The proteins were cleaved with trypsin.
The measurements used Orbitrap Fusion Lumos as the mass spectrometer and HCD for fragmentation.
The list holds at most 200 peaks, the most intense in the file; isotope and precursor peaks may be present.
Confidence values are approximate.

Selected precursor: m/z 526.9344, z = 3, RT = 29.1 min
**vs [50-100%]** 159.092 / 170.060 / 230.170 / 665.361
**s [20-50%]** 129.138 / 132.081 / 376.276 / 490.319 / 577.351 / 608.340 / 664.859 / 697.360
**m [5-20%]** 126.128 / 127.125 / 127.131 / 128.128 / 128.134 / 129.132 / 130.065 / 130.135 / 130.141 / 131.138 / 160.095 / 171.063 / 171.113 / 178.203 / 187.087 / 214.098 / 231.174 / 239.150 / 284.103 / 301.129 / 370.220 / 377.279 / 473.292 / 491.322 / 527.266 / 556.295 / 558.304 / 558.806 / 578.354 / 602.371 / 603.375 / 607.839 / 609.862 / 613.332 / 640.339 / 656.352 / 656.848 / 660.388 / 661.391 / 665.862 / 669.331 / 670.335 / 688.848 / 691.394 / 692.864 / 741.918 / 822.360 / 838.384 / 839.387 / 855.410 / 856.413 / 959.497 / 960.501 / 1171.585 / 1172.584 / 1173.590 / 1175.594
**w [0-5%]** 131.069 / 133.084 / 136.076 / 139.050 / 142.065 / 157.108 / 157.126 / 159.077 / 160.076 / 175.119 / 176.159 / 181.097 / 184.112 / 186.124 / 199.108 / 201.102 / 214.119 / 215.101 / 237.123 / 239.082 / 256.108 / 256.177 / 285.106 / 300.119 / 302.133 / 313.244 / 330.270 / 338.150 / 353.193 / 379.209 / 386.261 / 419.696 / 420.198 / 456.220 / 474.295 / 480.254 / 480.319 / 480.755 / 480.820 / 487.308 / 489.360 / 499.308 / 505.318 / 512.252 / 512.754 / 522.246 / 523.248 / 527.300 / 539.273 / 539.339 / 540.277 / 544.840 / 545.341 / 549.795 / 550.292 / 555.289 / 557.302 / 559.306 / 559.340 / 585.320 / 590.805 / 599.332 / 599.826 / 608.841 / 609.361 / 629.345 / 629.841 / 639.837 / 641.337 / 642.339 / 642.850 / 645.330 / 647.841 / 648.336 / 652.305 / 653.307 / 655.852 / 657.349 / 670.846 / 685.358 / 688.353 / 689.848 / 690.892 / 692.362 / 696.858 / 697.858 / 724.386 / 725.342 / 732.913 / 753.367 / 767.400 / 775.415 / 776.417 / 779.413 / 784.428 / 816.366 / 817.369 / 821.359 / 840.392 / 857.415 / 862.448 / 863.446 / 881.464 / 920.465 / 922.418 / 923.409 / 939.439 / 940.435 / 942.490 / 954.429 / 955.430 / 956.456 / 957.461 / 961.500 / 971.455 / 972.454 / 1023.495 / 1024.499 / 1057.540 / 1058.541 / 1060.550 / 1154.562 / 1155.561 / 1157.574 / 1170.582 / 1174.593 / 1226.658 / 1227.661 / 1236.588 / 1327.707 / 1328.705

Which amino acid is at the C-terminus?
That is lysine (K).

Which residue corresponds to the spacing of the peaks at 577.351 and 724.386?
The residue matching the gap of 147.035 is methionine (M) with oxidation, residue mass 147.035.

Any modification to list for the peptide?
Yes: oxidation on M8 and a TMT 6/10/11-plex tag on K11.

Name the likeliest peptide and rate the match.
WNVRPSDM(+15.99)SNK(+229.16) - 99%

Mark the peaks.
126.128 (reporter) | 127.125 (reporter) | 127.131 (reporter) | 128.128 (reporter) | 128.134 (reporter) | 129.132 (reporter) | 129.138 (reporter) | 130.135 (reporter) | 130.141 (reporter) | 131.138 (reporter) | 159.092 (imm(W)) | 160.095 (imm(W) M+1) | 230.170 (intact tag) | 231.174 (intact tag M+1) | 284.103 (b2-NH3) | 285.106 (b2-NH3 M+1) | 300.119 (int PSD) | 301.129 (b2) | 302.133 (b2 M+1) | 370.220 (int NVR) | 376.276 (y1) | 377.279 (y1 M+1) | 419.696 (b7-NH3^2) | 456.220 (int RPSD) | 473.292 (y2-NH3) | 474.295 (y2-NH3 M+1) | 480.254 (y7-CH4SO^2) | 480.755 (y7-CH4SO^2 M+1) | 490.319 (y2) | 491.322 (y2 M+1) | 512.252 (y7^2) | 512.754 (y7^2 M+1) | 539.273 (b4-NH3) | 540.277 (b4-NH3 M+1) | 556.295 (b4) | 557.302 (b4 M+1) | 559.340 (y3-H2O) | 577.351 (y3) | 578.354 (y3 M+1) | 607.839 (y9-CH4SO^2) | 639.837 (y9^2) | 660.388 (y4-CH4SO) | 661.391 (y4-CH4SO M+1) | 664.859 (y10-CH4SO^2) | 696.858 (y10^2) | 724.386 (y4) | 775.415 (y5-CH4SO) | 838.384 (b7-NH3) | 855.410 (b7) | 862.448 (y6-CH4SO) | 863.446 (y6-CH4SO M+1) | 959.497 (y7-CH4SO) | 1023.495 (y7) | 1328.705 (y10-CH4SO)